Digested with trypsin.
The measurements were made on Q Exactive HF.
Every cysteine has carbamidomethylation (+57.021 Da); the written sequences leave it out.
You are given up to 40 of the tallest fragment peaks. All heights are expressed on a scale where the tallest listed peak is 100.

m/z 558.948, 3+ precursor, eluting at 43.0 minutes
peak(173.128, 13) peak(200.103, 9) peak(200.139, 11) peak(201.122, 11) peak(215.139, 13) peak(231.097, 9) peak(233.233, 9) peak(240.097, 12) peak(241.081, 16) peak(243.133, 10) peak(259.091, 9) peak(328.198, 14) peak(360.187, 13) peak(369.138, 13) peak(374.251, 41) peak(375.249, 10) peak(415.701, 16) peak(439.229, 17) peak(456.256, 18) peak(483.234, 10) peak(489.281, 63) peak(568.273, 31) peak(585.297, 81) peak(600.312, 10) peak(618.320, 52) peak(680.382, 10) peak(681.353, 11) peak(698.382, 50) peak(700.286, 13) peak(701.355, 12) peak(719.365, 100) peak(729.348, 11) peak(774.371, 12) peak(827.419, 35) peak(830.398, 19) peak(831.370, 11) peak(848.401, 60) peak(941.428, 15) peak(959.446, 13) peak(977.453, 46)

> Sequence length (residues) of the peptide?
14 residues.

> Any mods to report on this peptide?
No, nothing to report.

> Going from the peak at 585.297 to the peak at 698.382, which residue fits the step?
The gap equals 113.085 and corresponds to leucine or isoleucine (L/I), which has a residue mass of 113.084.

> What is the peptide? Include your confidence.
KAQQELEEAEDRTK
How sure: 0.99

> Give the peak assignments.
719.37 = y6, 360.19 = y6^2, 848.40 = y7, 977.45 = y8, 200.14 = b2, 328.20 = b3, 456.26 = b4, 585.30 = b5, 698.38 = b6, 827.42 = b7, 701.36 = y6-H2O, 830.40 = y7-H2O, 415.70 = y7-H2O^2, 959.45 = y8-H2O, 729.35 = y12-H2O^2, 439.23 = b4-NH3, 568.27 = b5-NH3, 681.35 = b6-NH3, 200.10 = int. AQ, 215.14 = int. EL-CO, 231.10 = int. EE-CO, 241.08 = int. EE-H2O, 243.13 = int. EL, 259.09 = int. EE